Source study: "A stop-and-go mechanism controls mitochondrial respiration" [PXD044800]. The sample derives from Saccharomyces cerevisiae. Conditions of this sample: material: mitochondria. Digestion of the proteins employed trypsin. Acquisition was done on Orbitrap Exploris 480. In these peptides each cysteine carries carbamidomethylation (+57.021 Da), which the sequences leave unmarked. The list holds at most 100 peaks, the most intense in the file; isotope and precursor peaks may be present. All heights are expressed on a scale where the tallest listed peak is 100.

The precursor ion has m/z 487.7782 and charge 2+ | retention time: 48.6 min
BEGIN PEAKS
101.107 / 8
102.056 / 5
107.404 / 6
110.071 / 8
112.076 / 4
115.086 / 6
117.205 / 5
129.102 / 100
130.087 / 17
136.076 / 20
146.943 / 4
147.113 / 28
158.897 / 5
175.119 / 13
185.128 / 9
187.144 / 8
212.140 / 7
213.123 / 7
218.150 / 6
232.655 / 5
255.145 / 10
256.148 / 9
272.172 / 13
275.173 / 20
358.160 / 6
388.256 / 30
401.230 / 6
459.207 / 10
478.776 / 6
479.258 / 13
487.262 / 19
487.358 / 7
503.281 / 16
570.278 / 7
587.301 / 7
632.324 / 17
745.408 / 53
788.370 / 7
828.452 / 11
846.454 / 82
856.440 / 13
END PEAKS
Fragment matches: 147.113 -> y1+ +K; 218.150 -> y2+ +A; 275.173 -> y3+ +G; 388.256 -> y4+ +L; 503.281 -> y5+ +D; 632.324 -> y6+ +E; 745.408 -> y7+ +L; 846.454 -> y8+ +T; 587.301 -> b5+; 828.452 -> b8+ +LGA; 129.102 -> y1-H2O+; 130.087 -> y1-NH3+; 212.140 -> b2-H2O+; 213.123 -> b2-NH3+; 570.278 -> b5-NH3+; 101.107 -> a1+; 478.776 -> precursor-H2O++; 358.160 -> int LED; 459.207 -> int TLED; 102.056 -> immonium E
Peptide call: KTLEDLGAK
Reliability: secure, 99%
Mass error: -2.6 ppm
Matched intensity: 70%
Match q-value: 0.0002
Observed mass: 973.542 Da
Residues whose order the peaks leave open: none